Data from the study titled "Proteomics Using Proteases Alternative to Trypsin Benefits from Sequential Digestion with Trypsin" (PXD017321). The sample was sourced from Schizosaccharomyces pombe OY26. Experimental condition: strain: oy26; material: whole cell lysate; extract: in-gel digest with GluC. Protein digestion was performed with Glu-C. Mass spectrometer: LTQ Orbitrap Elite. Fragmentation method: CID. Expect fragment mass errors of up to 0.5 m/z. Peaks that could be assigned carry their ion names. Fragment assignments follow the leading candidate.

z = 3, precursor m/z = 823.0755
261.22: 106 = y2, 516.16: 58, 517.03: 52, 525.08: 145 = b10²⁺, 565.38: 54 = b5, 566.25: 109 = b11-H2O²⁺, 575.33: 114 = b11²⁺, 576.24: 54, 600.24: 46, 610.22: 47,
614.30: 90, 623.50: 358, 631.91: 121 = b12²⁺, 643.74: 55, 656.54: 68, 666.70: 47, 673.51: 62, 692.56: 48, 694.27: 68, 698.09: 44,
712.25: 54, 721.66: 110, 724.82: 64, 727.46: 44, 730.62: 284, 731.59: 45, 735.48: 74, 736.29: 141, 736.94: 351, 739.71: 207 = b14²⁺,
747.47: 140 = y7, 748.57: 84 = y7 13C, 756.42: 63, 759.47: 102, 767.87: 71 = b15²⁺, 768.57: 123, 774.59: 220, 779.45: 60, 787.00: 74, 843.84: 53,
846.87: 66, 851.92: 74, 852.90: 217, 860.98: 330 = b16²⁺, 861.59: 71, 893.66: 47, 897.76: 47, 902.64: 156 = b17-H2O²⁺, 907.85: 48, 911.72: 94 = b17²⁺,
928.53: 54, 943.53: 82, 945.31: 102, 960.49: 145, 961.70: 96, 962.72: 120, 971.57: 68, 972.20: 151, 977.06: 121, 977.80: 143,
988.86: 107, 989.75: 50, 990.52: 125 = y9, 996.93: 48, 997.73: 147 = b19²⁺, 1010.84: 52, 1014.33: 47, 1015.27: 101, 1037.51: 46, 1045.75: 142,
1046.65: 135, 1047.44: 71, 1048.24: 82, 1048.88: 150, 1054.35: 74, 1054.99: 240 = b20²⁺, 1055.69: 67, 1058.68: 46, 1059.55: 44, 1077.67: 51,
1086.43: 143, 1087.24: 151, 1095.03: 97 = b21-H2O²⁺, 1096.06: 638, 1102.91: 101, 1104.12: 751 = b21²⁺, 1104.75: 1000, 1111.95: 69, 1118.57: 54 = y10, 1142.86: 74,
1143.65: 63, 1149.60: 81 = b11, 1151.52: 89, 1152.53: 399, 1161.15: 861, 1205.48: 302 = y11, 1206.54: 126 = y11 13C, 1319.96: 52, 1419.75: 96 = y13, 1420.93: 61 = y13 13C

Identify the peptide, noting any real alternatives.
TSFNDKANGLTISQGWTTANVLE
Confidence in the match: firm, 99%
Alternatives: n/a

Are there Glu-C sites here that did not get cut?
Missed sites: 0.

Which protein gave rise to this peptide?
Non-selective voltage-gated ion channel (por1, Q9P544), residues 58 to 80.